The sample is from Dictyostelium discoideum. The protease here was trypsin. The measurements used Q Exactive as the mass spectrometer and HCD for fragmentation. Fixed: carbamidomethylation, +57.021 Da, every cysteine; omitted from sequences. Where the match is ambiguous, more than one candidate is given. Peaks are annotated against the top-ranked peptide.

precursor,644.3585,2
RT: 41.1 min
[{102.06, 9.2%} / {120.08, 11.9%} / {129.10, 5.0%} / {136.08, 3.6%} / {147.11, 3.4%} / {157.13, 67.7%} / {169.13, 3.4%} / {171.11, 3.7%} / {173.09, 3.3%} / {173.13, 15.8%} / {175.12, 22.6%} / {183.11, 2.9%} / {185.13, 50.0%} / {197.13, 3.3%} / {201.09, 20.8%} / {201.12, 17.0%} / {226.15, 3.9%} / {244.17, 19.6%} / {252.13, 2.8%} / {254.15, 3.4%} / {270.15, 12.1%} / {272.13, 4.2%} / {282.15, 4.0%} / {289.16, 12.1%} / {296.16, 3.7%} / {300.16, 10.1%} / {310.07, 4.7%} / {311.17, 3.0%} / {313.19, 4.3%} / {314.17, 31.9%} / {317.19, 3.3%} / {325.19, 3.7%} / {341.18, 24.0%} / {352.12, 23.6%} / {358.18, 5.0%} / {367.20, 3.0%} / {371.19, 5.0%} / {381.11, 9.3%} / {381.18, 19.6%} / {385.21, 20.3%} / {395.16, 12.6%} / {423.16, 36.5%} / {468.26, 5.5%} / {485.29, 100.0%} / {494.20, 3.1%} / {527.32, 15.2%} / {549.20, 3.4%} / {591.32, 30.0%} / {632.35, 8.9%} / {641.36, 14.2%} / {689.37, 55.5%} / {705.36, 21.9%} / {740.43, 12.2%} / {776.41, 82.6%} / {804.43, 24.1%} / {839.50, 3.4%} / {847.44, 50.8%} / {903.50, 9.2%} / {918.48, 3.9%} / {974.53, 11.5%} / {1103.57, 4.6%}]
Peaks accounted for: 102.06 -> imm. E | 129.10 -> y1-H2O | 147.11 -> y1 | 157.13 -> a2 | 185.13 -> b2 | 282.15 -> internal EAV-H2O | 296.16 -> b3-H2O | 300.16 -> internal EAV | 311.17 -> internal VNP | 313.19 -> internal VVN | 314.17 -> b3 | 317.19 -> y3-CH4SO | 325.19 -> internal NPI | 358.18 -> internal PIM[+15.9949] | 367.20 -> b4-H2O | 381.18 -> y3 | 385.21 -> b4 | 527.32 -> y5-CH4SO | 591.32 -> y5 | 641.36 -> y6-CH4SO | 705.36 -> y6 | 740.43 -> y7-CH4SO | 804.43 -> y7 | 839.50 -> y8-CH4SO | 903.50 -> y8 | 974.53 -> y9 | 1103.57 -> y10
What it could be:
1) ALEAVVNPIM[+15.9949]SK (0.99)
Chemical formula: C56H98N14O18S
Precursor mass error: +9.3 ppm
Explained intensity: 40%
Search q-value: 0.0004
Source protein: Heat shock cognate 70 kDa protein 1 (hspB, P36415)
Measured neutral mass: 1286.702 Da
Stretches of unproven order: A1-L2, P8-I9, M10-S11